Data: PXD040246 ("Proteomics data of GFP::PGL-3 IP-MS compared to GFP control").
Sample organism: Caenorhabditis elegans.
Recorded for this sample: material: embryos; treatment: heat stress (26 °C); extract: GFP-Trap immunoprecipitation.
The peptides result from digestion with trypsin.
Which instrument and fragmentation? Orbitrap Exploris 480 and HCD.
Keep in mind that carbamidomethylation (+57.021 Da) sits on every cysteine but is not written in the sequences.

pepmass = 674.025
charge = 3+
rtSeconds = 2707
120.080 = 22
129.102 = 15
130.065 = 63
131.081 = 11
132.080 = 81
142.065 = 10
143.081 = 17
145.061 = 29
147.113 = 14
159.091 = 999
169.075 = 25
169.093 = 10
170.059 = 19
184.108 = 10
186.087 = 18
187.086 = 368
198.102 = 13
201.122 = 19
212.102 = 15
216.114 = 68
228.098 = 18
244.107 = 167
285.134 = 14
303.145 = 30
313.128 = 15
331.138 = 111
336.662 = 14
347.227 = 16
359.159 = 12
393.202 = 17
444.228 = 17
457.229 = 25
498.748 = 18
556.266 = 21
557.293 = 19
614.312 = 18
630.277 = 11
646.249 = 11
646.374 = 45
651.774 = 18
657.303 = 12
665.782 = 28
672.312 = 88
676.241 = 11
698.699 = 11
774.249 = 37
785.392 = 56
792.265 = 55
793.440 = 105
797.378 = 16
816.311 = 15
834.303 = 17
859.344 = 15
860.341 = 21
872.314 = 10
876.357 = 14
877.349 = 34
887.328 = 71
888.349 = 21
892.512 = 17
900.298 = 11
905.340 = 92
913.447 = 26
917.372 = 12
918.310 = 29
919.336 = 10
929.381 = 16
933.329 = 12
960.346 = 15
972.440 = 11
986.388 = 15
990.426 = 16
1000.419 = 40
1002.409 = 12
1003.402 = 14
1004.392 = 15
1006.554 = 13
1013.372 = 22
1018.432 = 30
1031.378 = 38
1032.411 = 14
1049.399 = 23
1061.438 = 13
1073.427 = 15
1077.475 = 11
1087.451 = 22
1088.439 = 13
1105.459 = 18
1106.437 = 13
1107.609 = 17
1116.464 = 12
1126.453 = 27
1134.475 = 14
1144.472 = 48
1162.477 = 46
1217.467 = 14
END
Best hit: M[Oxidation]GRPVDIQTNVFGIEVTK
Estimated confidence: probable
PTMs: oxidation on M1; Molecular formula: C88H146N24O28S; Calculated mass: 2019.0459 Da; Share of listed intensity explained: 15%; Bond coverage: 10 of 17; Source protein: Argonaute protein wago-1 (wago-1, Q21770); Residues: 72-89; Neutral mass: 2019.053 Da; Order not fixed by the main ion series: M1-V5, G13-E15, V16-T17
Explained peaks: [(147.113, "y1"), (347.227, "y3"), (646.374, "y6"), (793.440, "y7"), (892.512, "y8"), (1006.554, "y9"), (1107.609, "y10"), (557.293, "b5"), (672.312, "b6"), (336.662, "b6(2+)"), (785.392, "b7"), (393.202, "b7(2+)"), (913.447, "b8"), (457.229, "b8(2+)"), (614.312, "b11(2+)"), (129.102, "y1-H2O"), (498.748, "b9-H2O(2+)"), (556.266, "b10-NH3(2+)"), (120.080, "imm F")]